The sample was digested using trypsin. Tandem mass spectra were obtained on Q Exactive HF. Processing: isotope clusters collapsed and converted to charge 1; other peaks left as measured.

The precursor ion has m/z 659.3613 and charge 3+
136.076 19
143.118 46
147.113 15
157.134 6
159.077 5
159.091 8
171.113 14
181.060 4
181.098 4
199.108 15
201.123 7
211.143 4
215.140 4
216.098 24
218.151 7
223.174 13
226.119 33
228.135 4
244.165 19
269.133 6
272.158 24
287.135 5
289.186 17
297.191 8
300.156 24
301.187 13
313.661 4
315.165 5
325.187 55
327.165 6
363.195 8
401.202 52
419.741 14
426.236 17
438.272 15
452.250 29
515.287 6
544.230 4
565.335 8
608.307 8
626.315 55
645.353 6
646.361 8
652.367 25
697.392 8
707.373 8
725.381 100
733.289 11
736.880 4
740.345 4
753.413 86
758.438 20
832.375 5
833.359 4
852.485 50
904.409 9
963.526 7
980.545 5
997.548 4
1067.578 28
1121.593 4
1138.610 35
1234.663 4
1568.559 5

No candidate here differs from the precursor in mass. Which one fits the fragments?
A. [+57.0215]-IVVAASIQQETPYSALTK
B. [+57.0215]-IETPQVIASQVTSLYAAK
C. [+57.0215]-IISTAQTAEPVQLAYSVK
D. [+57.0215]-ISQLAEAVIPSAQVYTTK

[+57.0215]-IETPQVIASQVTSLYAAK, listed as B. How many b and y ions does each candidate match? 2 for A, 16 for B, 2 for C and 2 for D.

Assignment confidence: strong
Annotation: 725.381 (b6) | 753.413 (y7) | 626.315 (b5) | 325.187 (int PQV) | 401.202 (b3) | 852.485 (y8) | 143.118 (a1) | 1138.610 (y11) | 226.119 (int PQ) | 452.250 (y4) | 1067.578 (y10) | 652.367 (y6) | 216.098 (int SQ) | 300.156 (b2) | 272.158 (a2) | 136.076 (immonium Y) | 289.186 (y3) | 426.236 (int TPQV) | 147.113 (y1) | 199.108 (int TP) | 438.272 (int PQVI) | 171.113 (b1) | 707.373 (b6-H2O) | 697.392 (a6) | 565.335 (y5) | 608.307 (b5-H2O) | 963.526 (y9-NH3) | 201.123 (y2-NH3) | 218.151 (y2) | 327.165 (int TPQ) | 980.545 (y9) | 287.135 (int ASQ) | 315.165 (int SQV) | 159.077 (int AS) | 181.098 (int TP-H2O) | 1234.663 (y12-NH3) | 228.135 (int QV) | 1121.593 (y11-NH3)